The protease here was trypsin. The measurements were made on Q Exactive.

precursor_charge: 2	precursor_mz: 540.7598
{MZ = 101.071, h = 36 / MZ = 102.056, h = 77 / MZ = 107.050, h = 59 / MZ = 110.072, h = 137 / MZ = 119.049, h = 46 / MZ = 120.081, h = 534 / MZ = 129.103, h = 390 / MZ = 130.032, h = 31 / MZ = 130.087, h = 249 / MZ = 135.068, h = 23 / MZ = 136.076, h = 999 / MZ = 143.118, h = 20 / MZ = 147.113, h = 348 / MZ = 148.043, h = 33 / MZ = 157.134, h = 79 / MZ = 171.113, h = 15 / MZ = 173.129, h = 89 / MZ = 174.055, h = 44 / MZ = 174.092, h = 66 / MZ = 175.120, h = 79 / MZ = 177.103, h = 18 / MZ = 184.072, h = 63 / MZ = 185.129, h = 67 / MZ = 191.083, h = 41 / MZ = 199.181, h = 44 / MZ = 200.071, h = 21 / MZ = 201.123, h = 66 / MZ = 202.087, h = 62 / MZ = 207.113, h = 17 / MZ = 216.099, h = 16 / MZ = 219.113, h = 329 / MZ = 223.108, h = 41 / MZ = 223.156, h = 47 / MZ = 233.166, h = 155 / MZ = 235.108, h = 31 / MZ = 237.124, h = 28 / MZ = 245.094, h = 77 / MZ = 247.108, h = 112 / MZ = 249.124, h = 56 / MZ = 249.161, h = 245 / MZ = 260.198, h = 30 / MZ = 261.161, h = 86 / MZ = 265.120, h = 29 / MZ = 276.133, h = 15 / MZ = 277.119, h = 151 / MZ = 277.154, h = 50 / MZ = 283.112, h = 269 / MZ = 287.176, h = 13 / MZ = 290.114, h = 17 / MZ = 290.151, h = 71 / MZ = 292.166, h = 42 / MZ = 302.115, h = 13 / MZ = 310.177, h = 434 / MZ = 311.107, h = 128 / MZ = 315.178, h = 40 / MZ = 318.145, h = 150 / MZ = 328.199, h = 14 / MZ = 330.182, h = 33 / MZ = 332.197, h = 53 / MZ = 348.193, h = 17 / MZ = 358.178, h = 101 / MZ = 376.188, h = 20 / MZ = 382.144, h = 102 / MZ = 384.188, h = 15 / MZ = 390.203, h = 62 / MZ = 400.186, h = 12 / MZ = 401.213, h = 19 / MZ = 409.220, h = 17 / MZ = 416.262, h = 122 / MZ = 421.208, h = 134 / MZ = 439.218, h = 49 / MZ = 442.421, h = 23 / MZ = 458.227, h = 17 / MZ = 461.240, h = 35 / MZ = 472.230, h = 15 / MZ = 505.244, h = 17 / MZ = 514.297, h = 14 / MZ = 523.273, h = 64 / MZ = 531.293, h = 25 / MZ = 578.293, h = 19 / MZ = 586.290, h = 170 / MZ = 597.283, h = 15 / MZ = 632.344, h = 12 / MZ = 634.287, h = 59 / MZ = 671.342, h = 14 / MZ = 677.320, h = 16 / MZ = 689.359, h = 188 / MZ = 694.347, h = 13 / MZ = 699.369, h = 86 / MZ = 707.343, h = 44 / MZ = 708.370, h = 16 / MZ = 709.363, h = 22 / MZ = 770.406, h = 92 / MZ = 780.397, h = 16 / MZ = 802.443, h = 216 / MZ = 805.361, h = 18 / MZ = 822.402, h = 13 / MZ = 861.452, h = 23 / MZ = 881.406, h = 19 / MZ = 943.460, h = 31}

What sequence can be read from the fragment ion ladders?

In neutral form, the 2+ precursor at m/z 540.7598 has a mass of 1079.505 Da.

y ions, from the C-terminus, starting at water plus a proton (19.018):
y1 147.113: +128.095 = K
y2 310.177: +163.064 = Y
y3 439.218: +129.041 = E
y4 586.290: +147.072 = F
y5 699.369: +113.079 = L/I
y6 770.406: +71.037 = A
Last y ion to MH+: 310.11 = a gap that could be M(+15.99) + Y

The b-ion series, read from the N-terminus, with a start of 1.007 (one proton):
b2 311.107: +310.100 = a gap that could be M(+15.99) + Y
b3 382.144: +71.037 = A

From these steps alone: [310.100]ALFEYK. Each L may be isoleucine.

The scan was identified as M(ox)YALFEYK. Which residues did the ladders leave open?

The gap of 310.100 is M(ox)Y, calculated 310.099.
The whole peptide comes to 1079.500 Da, against 1079.505 measured.

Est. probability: 99%
Interpreted peaks: Imm-Y = 136.076; Imm-F = 120.081; y2 = 310.177; y1-H2O = 129.103; y1 = 147.113; a2 = 283.112; y1-NH3 = 130.087; y4 = 586.290; int. LF-CO = 233.166; int. FE = 277.119; b3-CH4SO = 318.145; y3-H2O = 421.208; b2 = 311.107; b2-CH4SO = 247.108; b3 = 382.144; y6 = 770.406; y5 = 699.369; int. LF = 261.161; int. AL-CO = 157.134; Imm-E = 102.056; int. AL = 185.129; int. LFE = 390.203; int. FE-CO = 249.124; int. ALF = 332.197; y3 = 439.218; b6-CH4SO = 707.343; y2-H2O = 292.166; int. ALFE = 461.240; int. YA = 235.108; int. YAL = 348.193; int. YA-CO = 207.113
Probably mixed in: YILGTDALGR [z=2] - y1 = 175.120; b2 = 277.154; y4 = 416.262; y5 = 531.293; y7 = 689.359; y8 = 802.443